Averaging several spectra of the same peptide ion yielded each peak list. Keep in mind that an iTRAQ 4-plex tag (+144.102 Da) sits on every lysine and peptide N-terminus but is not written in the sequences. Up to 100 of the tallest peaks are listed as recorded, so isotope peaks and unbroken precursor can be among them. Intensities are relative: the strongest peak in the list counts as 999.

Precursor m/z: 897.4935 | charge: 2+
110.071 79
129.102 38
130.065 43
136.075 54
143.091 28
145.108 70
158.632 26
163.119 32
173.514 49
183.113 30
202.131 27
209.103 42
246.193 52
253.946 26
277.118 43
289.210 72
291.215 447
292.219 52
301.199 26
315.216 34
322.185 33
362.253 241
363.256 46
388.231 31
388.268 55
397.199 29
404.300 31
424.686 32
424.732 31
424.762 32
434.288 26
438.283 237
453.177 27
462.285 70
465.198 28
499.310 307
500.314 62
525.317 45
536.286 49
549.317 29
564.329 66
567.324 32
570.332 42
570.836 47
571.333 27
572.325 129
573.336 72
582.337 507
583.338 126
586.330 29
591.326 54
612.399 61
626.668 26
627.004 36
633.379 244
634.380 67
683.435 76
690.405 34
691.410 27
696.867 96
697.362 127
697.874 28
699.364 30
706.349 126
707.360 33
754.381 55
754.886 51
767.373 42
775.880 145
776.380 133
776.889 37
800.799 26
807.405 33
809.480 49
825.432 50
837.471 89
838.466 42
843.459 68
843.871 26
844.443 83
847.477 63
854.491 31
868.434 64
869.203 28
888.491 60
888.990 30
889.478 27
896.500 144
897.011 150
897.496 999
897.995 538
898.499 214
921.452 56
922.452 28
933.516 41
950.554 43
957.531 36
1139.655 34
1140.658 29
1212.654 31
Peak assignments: 291.215 = y1, 438.283 = y2, 525.317 = y3, 582.337 = y4, 697.362 = y5, 844.443 = y6, 957.531 = y7, 633.379 = b3, 690.405 = b4, 837.471 = b5, 950.554 = b6, 549.317 = b7(2+), 1212.654 = b8, 564.329 = y4-H2O, 933.516 = b6-NH3, 809.480 = a5, 888.491 = precursor-H2O(2+), 897.496 = precursor(2+), 145.108 = cleaved tag, 292.219 = y1 13C, 583.338 = y4 13C, 634.380 = b3 13C, 691.410 = b4 13C, 838.466 = b5 13C, 888.990 = precursor-H2O(2+) 13C, 889.478 = precursor-H2O(2+) 13C2, 897.995 = precursor(2+) 13C, 898.499 = precursor(2+) 13C2
Candidate sequences:
* TKDGFIFDGSFK: firm, 99%
PTMs: only the fixed ones
Theoretical neutral mass: 1792.9725 Da
Explained intensity: 52%
Bond coverage: 9 of 11
Stretches of unproven order: T1-D3

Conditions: Species sampled: Plasmodium falciparum. The peptide ions were fragmented by HCD.